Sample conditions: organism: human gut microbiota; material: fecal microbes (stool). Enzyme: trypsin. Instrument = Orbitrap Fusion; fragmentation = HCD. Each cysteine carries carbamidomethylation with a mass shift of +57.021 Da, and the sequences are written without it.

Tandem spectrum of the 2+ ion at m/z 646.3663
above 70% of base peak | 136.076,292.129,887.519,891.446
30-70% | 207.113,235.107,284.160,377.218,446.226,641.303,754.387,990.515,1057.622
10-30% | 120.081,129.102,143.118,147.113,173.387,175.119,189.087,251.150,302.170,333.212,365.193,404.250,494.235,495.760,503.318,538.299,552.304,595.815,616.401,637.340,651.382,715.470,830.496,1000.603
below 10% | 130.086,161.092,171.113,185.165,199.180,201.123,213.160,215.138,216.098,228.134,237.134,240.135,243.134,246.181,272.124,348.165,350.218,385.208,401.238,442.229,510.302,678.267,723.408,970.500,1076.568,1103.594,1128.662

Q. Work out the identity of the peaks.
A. 147.11 [y1+], 246.18 [y2+], 333.21 [y3+], 404.25 [y4+], 503.32 [y5+], 616.40 [y6+], 715.47 [y7+], 830.50 [y8+], 887.52 [y9+], 1000.60 [y10+], 1057.62 [y11+], 1128.66 [y12+], 235.11 [b2+], 292.13 [b3+], 129.10 [y1-H2O+], 130.09 [y1-NH3+], 207.11 [a2+], 143.12 [GI-CO internal], 171.11 [GI internal], 185.17 [VI-CO internal], 213.16 [VI internal], 228.13 [GIG internal], 272.12 [GDV internal], 385.21 [IGDV internal], 136.08 [immonium Y]

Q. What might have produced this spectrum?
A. YAGIGDVIVASVK (prob. 99%)

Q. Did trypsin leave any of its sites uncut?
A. It has none.

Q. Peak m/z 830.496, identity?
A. What appears at m/z 830.496 is y8+, namely the last 8 residues (DVIVASVK), charge 1+.

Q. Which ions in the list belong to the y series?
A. y1, y2, y3, y4, y5, y6, y7, y8, y9, y10, y11 and y12.

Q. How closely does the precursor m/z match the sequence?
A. A theoretical m/z of 646.3665 puts the error at -0.2 ppm.